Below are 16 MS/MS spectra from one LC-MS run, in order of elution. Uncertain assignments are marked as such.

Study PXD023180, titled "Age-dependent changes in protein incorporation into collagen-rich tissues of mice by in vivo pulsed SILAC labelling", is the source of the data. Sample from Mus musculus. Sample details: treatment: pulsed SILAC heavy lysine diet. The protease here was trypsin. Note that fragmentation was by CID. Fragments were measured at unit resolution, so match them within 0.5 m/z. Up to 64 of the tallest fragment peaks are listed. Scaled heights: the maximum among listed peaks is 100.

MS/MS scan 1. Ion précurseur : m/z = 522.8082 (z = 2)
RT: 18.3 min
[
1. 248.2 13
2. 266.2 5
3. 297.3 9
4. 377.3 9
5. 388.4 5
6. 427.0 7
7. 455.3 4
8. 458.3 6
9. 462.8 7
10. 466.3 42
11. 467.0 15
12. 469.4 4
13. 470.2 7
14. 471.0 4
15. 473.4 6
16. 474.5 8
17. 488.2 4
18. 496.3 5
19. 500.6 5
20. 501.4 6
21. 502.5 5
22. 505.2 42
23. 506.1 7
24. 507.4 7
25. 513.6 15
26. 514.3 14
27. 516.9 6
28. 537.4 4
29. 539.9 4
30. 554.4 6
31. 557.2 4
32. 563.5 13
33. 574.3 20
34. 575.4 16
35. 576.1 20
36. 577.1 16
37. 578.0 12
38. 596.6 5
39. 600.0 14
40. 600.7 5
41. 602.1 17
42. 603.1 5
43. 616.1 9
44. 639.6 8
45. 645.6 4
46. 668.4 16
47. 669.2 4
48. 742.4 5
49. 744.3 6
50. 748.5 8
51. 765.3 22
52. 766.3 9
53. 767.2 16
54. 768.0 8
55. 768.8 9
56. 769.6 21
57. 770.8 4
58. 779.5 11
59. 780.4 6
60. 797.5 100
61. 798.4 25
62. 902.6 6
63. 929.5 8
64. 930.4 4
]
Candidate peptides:
1. IK(+6)ENSAVGSK(+6) - firm, 99%
Molecular formula: C31[13C]12H77N13O16
Calculated mass: 1043.6014 Da
Annotation:
297.3 y3+
554.4 y6+
668.4 y7+
797.5 y8+
466.3 y9++
248.2 b2+
377.3 b3+
748.5 b7+
513.6 parent-H2O++
669.2 y7+ 13C
798.4 y8+ 13C

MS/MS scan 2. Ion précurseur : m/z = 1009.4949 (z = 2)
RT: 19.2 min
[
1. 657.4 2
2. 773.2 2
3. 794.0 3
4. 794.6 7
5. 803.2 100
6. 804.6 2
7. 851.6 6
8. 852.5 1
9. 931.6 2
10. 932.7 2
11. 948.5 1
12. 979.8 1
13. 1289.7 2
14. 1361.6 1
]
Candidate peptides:
1. GPSGDP(ox)GKP(ox)GERGHP(ox)GLAGAR - speculative, 35%
Annotation:
657.4 y7+
794.6 y8+
851.6 y9+
803.2 y16++
1361.6 b14+
794.0 y16-H2O++
852.5 y9+ 13C

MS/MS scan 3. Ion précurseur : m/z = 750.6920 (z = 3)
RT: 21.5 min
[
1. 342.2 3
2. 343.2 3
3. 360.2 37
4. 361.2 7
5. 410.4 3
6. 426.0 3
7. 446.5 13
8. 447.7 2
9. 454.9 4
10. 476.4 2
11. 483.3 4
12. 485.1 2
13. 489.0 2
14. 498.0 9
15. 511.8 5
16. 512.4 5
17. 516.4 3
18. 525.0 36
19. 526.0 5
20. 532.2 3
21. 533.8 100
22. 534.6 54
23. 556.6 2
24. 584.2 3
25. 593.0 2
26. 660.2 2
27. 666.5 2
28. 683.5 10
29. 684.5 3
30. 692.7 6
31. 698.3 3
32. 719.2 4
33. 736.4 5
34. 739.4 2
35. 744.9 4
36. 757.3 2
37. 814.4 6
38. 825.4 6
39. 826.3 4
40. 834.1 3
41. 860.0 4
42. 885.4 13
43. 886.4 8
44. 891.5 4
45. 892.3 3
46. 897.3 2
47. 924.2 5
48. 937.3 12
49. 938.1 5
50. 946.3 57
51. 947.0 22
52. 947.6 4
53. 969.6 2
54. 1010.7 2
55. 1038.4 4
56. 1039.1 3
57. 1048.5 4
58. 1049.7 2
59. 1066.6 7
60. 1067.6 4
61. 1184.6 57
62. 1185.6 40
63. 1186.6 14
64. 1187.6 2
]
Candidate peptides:
1. GTP(ox)GVRGPRGDP(ox)GEAGPQGDQGR - fair, 65%
Annotation:
360.2 y3+
532.2 y5+
757.3 y7+
814.4 y8+
885.4 y9+
1184.6 y12+
834.1 y17++
1066.6 b11+
533.8 b11++
683.5 b14++
860.0 b18++
946.3 b20++
342.2 y3-H2O+
937.3 b20-H2O++ or b20-NH3++
361.2 y3+ 13C
886.4 y9+ 13C
1067.6 b11+ 13C
1185.6 y12+ 13C

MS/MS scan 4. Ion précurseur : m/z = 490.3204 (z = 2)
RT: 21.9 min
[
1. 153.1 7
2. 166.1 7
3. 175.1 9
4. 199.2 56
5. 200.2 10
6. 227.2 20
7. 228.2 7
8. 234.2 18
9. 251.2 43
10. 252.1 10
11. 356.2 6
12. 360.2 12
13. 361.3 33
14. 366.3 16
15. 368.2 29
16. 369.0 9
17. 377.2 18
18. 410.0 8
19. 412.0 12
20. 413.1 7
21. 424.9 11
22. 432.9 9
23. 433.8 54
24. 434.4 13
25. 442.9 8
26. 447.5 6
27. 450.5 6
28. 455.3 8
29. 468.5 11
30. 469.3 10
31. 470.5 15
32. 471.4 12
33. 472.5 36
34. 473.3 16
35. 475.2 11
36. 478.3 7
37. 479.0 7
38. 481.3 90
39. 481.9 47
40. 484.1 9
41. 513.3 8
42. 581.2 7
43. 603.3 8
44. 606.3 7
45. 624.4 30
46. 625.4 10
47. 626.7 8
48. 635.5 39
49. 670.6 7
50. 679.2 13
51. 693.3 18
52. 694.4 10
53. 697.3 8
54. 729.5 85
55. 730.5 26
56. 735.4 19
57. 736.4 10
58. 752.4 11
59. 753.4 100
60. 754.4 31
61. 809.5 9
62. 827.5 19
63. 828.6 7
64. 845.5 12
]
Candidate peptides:
1. IHSEILK(+6)K(+6) - good, 95%
Molecular formula: C32[13C]12H78N12O12
Calculated mass: 978.6265 Da
Annotation:
153.1 y1+
513.3 y4+
729.5 y6+
433.8 y7++
251.2 b2+
693.3 b6+
827.5 b7+
809.5 b7-H2O+
481.3 parent-H2O++
694.4 b6+ 13C
730.5 y6+ 13C
828.6 b7+ 13C

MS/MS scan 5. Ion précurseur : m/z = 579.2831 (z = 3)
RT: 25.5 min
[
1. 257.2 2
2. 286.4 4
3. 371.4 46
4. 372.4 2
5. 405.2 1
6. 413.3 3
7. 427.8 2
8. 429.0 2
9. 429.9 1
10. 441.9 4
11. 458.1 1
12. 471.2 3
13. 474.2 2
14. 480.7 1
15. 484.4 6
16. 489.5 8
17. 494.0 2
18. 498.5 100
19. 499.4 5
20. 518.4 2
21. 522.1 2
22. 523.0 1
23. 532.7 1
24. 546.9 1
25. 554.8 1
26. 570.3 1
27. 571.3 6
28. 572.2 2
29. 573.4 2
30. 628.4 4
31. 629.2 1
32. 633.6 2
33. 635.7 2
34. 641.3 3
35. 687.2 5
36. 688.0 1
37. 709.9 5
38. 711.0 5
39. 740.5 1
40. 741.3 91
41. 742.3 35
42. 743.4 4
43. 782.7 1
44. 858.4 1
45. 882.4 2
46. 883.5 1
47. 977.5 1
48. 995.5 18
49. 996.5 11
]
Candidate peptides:
1. GARGEP(ox)GPSGLP(ox)GPP(ox)GER - fair, 70%
Annotation:
571.3 y5+
628.4 y6+
741.3 y7+
371.4 y7++
427.8 y8++
471.2 b5+
641.3 b7+
413.3 b9++
882.4 b10+
441.9 b10++
995.5 b11+
498.5 b11++
489.5 b11-H2O++
572.2 y5+ 13C
629.2 y6+ 13C
742.3 y7+ 13C
996.5 b11+ 13C

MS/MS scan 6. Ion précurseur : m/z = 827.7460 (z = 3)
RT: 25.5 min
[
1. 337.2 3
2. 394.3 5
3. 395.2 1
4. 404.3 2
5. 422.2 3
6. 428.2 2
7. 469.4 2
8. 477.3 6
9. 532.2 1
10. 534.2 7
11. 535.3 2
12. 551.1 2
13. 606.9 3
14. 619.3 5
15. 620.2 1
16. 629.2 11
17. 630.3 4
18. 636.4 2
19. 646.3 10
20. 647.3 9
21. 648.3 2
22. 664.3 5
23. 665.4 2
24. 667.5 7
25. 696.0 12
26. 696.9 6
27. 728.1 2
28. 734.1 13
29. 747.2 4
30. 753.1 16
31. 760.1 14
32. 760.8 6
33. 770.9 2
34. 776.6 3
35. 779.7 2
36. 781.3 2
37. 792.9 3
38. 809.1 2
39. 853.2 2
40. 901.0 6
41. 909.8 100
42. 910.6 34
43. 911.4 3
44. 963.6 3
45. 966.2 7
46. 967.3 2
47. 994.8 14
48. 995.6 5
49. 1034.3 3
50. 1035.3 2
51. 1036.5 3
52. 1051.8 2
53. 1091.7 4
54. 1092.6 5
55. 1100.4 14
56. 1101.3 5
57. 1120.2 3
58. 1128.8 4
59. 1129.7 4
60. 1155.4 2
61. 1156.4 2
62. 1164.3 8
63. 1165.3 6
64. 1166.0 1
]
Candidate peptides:
1. GPAGPNGIP(ox)GEKGPP(ox)GERGGP(ox)GPAGPR - tentative, 55%
Annotation:
781.3 y9+
696.0 y15++
760.1 y16++
853.2 y18++
909.8 y19++
966.2 y20++
994.8 y21++
1100.4 y23++
734.1 y23+++
1128.8 y24++
753.1 y24+++
1164.3 y25++
551.1 b7+
664.3 b8+
963.6 b11+
646.3 b8-H2O+
665.4 b8+ 13C

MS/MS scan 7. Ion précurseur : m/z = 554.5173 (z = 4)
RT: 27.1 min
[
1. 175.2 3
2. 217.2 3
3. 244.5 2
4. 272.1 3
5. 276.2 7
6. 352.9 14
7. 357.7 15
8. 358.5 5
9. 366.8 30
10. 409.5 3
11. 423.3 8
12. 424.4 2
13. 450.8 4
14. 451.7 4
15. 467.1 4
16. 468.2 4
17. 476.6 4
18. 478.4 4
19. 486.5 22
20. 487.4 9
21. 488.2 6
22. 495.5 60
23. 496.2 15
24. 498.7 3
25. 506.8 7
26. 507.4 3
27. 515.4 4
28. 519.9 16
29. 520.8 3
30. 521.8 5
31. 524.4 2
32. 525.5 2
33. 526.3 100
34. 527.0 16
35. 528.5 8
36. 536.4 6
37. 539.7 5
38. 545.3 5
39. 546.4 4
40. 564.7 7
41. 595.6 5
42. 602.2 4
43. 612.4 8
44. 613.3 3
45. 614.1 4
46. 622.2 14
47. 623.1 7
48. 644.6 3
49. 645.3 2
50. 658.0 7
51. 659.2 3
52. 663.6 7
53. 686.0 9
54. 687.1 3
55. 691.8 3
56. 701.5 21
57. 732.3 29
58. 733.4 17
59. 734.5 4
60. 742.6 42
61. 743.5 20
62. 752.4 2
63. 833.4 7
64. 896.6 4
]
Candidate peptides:
1. GGP(ox)GSRGFP(ox)GADGVAGP(ox)KGPSGER - fair, 65%
Annotation:
175.2 y1+
545.3 y5+
602.2 y6+
486.5 y10++
622.2 y13++
686.0 y15++
742.6 y16++
495.5 y16+++
732.3 b8+
366.8 b8++
733.4 b8+ 13C

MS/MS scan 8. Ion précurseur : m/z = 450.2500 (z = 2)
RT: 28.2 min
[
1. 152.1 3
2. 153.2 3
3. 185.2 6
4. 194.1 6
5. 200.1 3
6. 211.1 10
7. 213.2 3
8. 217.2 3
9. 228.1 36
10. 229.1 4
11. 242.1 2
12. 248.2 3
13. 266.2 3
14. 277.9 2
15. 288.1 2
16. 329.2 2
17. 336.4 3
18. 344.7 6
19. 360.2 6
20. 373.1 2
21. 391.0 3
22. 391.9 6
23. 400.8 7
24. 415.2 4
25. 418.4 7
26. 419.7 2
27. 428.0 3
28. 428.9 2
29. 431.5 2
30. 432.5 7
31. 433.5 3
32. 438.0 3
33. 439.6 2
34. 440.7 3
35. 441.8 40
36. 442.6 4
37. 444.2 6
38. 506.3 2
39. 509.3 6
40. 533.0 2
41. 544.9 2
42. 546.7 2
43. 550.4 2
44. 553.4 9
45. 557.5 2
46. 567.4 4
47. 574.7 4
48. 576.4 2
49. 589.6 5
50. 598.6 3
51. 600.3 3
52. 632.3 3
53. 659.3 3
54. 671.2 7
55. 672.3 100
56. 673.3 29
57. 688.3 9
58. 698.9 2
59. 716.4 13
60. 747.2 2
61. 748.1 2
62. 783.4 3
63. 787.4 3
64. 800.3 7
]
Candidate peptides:
1. VQYDLQK(+6) - good, 95%
Molecular formula: C34[13C]6H64N10O13
Calculated mass: 898.4856 Da
Annotation:
153.2 y1+
509.3 y4+
672.3 y5+
800.3 y6+
228.1 b2+
391.0 b3+
506.3 b4+
783.4 y6-NH3+
211.1 b2-NH3+
200.1 a2+
673.3 y5+ 13C

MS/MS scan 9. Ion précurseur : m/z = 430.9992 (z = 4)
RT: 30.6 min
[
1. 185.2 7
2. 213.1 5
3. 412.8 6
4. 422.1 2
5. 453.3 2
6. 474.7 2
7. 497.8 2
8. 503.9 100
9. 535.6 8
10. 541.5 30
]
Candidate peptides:
1. VLSGEDK(+6)SNIK(+6)AAWGK(+6) - tentative, 50%
Annotation:
412.8 y11+++
503.9 y14+++
541.5 y15+++
213.1 b2+
535.6 y15-H2O+++
185.2 a2+

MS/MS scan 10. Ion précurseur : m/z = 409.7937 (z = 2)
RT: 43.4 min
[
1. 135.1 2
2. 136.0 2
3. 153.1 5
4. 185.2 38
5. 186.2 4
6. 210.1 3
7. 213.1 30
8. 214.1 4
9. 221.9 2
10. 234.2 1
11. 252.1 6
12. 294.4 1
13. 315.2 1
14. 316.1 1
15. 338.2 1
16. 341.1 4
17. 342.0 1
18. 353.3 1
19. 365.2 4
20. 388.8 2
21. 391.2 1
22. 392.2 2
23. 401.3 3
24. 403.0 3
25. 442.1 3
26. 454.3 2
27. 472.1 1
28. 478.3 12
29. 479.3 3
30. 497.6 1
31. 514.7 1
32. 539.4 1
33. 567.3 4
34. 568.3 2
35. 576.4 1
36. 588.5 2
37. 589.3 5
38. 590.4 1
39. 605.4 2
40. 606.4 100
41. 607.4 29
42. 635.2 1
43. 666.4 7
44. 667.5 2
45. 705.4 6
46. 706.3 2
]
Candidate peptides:
1. LVQLLVK(+6) - firm, 99%
Molecular formula: C33[13C]6H73N9O9
Calculated mass: 817.5733 Da
Annotation:
153.1 y1+
252.1 y2+
365.2 y3+
478.3 y4+
606.4 y5+
705.4 y6+
213.1 b2+
341.1 b3+
454.3 b4+
567.3 b5+
666.4 b6+
589.3 y5-NH3+
185.2 a2+
479.3 y4+ 13C
568.3 b5+ 13C
590.4 y5-NH3+ 13C
607.4 y5+ 13C
667.5 b6+ 13C
706.3 y6+ 13C

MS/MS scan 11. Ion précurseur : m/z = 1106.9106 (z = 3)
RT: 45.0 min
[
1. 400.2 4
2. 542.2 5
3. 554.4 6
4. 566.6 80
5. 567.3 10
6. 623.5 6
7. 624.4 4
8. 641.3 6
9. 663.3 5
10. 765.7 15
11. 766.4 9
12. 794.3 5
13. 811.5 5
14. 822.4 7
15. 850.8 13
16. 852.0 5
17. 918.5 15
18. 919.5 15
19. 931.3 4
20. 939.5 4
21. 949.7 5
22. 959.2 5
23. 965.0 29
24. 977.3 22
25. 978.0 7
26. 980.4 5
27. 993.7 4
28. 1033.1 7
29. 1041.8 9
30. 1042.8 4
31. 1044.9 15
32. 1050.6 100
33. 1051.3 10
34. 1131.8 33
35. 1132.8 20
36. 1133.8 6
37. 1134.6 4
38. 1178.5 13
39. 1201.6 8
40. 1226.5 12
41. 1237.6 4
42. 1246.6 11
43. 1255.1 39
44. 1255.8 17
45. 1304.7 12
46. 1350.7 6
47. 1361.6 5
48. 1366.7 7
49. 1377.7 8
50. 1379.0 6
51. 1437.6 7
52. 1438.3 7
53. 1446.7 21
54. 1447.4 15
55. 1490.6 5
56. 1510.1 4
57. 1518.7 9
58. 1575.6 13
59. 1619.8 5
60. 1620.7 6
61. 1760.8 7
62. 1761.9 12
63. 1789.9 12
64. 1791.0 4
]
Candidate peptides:
1. GLP(ox)GSP(ox)GNVGPSGKEGPVGLP(ox)GIDGRPGPIGPAGPR - fair, 70%
Annotation:
400.2 y4+
554.4 y6+
918.5 y10+
1131.8 y12+
1246.6 y13+
765.7 y16++
850.8 y18++
567.3 y18+++
977.3 y21++
1041.8 y22++
1226.5 y26++
1255.1 y27++
1304.7 y28++
1446.7 y31++
1518.7 y33++
1050.6 y34+++
811.5 b9+
1237.6 b14+
1366.7 b15+
1619.8 b18+
1789.9 b20+
980.4 b22++
1201.6 b26++
939.5 y20-H2O++
794.3 b9-NH3+
1761.9 a20+
1132.8 y12+ 13C
1620.7 b18+ 13C
1791.0 b20+ 13C

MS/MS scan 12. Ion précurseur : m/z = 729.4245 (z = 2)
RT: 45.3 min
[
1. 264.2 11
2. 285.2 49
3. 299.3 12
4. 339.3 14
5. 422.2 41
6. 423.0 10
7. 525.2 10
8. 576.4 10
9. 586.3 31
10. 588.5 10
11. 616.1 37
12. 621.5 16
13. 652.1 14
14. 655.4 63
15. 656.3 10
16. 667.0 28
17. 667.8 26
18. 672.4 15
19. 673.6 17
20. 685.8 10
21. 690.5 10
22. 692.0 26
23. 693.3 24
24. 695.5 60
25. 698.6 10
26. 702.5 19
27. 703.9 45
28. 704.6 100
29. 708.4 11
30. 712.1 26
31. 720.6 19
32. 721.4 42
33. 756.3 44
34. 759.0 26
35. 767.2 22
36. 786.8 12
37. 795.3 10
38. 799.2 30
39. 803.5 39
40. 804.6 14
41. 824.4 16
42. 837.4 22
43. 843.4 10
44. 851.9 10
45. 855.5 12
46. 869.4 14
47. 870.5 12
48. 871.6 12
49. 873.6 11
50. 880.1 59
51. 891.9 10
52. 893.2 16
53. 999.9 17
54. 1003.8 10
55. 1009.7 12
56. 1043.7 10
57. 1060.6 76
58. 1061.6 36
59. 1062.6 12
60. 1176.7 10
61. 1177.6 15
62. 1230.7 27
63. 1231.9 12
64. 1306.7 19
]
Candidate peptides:
1. NLGIGK(+6)ITPFEEK(+6) - firm, 99%
Molecular formula: C54[13C]12H108N16O20
Calculated mass: 1456.8328 Da
Annotation:
655.4 y5+
756.3 y6+
869.4 y7+
1003.8 y8+
1060.6 y9+
1230.7 y11+
616.1 y11++
672.4 y12++
285.2 b3+
702.5 b7+
803.5 b8+
1176.7 b11+
264.2 y2-H2O+
720.6 parent-H2O++
656.3 y5+ 13C
804.6 b8+ 13C
1061.6 y9+ 13C
1231.9 y11+ 13C

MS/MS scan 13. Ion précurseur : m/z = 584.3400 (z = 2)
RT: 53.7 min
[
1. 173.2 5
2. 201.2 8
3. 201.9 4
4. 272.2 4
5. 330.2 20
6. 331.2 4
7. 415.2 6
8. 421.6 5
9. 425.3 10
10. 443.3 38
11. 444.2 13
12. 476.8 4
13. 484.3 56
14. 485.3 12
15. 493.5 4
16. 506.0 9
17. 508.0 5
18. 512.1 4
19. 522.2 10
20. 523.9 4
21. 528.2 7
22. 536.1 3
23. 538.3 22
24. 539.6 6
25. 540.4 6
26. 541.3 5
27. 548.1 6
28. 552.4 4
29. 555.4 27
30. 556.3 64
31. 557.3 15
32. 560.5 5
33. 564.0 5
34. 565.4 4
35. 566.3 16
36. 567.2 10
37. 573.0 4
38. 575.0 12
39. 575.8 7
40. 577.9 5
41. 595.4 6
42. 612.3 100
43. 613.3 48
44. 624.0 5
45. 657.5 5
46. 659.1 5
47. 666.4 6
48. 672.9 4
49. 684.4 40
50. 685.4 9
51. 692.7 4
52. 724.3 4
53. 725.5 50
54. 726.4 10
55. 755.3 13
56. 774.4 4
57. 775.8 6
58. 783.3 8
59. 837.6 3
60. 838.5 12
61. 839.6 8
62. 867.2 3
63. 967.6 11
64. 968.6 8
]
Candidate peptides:
1. SLEIIGAPFSK(+6) - firm, 99%
Molecular formula: C48[13C]6H88N12O16
Calculated mass: 1166.6643 Da
Annotation:
484.3 y4+
555.4 y5+
612.3 y6+
725.5 y7+
838.5 y8+
967.6 y9+
201.2 b2+
330.2 b3+
443.3 b4+
556.3 b5+
684.4 b7+
425.3 b4-H2O+
666.4 b7-H2O+
173.2 a2+
415.2 a4+
538.3 b5-H2O+ or y5-NH3+
444.2 b4+ 13C
485.3 y4+ 13C
557.3 b5+ 13C
685.4 b7+ 13C
726.4 y7+ 13C
839.6 y8+ 13C
968.6 y9+ 13C

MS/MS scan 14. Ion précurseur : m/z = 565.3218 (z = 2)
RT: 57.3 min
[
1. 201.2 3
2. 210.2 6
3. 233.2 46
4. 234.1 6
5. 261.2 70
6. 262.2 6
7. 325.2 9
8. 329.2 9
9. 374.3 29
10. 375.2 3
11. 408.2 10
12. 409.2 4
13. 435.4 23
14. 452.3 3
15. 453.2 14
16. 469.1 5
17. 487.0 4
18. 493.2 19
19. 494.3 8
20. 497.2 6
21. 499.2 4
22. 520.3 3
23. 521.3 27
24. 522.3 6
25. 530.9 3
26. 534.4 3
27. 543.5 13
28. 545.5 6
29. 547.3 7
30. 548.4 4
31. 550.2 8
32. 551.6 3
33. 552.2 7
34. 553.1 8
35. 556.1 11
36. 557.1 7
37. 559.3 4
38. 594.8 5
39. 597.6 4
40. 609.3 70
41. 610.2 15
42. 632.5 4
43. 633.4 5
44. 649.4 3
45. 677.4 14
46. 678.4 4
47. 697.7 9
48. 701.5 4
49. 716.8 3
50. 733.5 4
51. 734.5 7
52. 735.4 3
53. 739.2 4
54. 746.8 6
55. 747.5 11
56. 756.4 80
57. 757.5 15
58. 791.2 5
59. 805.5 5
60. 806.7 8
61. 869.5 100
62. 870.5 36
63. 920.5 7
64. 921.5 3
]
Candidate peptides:
1. FLLFGVQDGK(+6) - firm, 99%
Molecular formula: C48[13C]6H82N12O14
Calculated mass: 1128.6275 Da
Annotation:
210.2 y2+
325.2 y3+
453.2 y4+
552.2 y5+
609.3 y6+
756.4 y7+
869.5 y8+
435.4 y8++
261.2 b2+
374.3 b3+
521.3 b4+
677.4 b6+
805.5 b7+
920.5 b8+
534.4 y5-H2O+
233.2 a2+
493.2 a4+
649.4 a6+
556.1 parent-H2O++
375.2 b3+ 13C
522.3 b4+ 13C
610.2 y6+ 13C
678.4 b6+ 13C
757.5 y7+ 13C
870.5 y8+ 13C
921.5 b8+ 13C

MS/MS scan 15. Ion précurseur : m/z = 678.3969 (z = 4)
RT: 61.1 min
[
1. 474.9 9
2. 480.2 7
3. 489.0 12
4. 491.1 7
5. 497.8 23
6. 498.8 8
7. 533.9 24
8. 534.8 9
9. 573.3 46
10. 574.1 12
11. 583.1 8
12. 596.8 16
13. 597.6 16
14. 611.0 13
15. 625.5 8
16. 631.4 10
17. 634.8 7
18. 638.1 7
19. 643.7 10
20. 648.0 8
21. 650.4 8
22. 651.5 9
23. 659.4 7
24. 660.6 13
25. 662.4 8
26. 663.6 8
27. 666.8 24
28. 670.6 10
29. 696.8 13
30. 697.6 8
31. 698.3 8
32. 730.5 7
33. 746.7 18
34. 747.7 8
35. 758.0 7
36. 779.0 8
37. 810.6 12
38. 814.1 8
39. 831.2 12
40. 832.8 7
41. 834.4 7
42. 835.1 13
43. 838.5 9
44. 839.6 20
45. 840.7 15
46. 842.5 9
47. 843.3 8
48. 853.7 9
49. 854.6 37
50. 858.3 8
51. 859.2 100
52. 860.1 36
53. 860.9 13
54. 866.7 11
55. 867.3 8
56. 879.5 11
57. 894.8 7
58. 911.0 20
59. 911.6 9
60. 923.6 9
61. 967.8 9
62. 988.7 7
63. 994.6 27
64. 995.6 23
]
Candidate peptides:
1. IK(+6)APSFSVSAPQVSIPDVNVNLK(+6)GPK(+6) - good, 90%
Molecular formula: C104[13C]18H202N32O36
Calculated mass: 2709.5563 Da
Annotation:
696.8 y13++
746.7 y14++
810.6 y15++
859.2 y16++
573.3 y16+++
894.8 y17++
650.4 b6+
923.6 b9+
994.6 b10+

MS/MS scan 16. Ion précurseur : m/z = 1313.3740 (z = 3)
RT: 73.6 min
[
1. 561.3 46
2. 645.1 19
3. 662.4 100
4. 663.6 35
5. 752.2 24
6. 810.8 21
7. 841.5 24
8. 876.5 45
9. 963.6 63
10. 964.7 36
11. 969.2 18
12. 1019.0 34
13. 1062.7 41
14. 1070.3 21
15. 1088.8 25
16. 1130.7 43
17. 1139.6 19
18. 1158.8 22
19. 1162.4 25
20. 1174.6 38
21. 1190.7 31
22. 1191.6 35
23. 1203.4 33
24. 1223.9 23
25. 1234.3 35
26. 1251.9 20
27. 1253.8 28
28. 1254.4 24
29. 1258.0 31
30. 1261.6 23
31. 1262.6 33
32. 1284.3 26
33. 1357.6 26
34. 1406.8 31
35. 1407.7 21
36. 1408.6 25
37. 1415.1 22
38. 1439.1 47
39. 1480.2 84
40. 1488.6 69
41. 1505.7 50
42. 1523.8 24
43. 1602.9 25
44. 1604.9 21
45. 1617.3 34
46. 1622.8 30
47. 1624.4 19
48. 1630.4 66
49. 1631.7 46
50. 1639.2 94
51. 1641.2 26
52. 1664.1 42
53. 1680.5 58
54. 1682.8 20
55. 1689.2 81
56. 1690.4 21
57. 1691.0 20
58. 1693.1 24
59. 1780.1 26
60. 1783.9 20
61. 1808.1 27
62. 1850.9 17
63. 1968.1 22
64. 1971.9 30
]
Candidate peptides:
1. NEPVDRPPVLLIANSQNILATYLSGAQ(deam)VSTITPTSTR - tentative, 55%
2. NEPVDRPPVLLIANSQNILATYLSGAQVSTITPTSTR at M+1 - speculative, 10%
Annotation, assuming the first:
561.3 y5+
662.4 y6+
876.5 y8+
963.6 y9+
1062.7 y10+
1191.6 y11+
1406.8 y14+
1682.8 y16+
1783.9 y17+
1968.1 y19+
1162.4 y22++
1439.1 b27++
1488.6 b28++
1639.2 b31++
1174.6 y11-NH3+
1253.8 y24-H2O++
1680.5 b32-H2O++
1262.6 y24++ or y12+
663.6 y6+ 13C
964.7 y9+ 13C
1407.7 y14+ 13C